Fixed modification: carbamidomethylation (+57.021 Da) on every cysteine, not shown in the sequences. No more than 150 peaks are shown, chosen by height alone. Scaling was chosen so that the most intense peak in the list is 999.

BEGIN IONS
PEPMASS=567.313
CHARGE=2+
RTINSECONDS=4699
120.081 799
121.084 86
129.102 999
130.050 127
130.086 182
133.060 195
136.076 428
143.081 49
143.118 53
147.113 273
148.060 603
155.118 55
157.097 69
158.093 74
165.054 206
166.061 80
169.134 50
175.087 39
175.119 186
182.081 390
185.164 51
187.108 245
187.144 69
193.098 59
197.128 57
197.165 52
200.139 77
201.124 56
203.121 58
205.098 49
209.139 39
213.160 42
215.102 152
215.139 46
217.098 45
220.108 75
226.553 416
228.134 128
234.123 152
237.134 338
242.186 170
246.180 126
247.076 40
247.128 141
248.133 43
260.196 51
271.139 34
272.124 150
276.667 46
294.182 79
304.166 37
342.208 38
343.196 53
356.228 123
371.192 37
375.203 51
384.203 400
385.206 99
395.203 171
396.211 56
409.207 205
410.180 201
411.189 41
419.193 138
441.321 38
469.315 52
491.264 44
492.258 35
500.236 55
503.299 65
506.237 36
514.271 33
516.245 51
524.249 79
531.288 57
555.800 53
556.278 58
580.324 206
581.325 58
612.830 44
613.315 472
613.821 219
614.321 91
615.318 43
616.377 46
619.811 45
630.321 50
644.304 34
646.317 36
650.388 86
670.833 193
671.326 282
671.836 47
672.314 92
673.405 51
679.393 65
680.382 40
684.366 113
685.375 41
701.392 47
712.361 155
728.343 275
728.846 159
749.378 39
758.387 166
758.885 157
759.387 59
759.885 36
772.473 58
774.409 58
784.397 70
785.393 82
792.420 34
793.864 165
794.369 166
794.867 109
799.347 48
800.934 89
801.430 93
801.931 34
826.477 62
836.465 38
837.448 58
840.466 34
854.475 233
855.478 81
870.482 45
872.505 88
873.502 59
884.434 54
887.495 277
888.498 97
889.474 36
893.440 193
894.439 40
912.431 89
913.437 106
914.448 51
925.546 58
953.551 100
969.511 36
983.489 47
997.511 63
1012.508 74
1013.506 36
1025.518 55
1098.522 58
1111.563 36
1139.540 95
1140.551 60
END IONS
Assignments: 120.08 is immonium F, 121.08 is immonium F isotope, 130.05 is y1-18, 148.06 is y1, 242.19 is b2, 247.13 is y2, 248.13 is y2 isotope, 356.23 is b3, 441.32 is a4, 469.32 is b4, 500.24 is y5-18, 616.38 is b5, 673.41 is b6, 772.47 is b7, 870.48 is b8-17, 887.50 is b8, 888.50 is b8 isotope
Match: LKNIFGVDVE, probability 99%
Mods: none | Explained intensity: 16% | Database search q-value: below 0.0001 | Source protein: Elongation factor G (Ferpe_0029, H9U9J8) | Species: Fervidobacterium pennivorans | Precursor neutral mass: 1132.611 Da | Cleavage: one end was not made by the enzyme

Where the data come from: The sample is from Fervidobacterium pennivorans DSM 9078. Sample details: strain: DSM 9078; genome: CP003260. Enzyme used for proteolysis: trypsin. Mass spectrometer used: Orbitrap Exploris 480.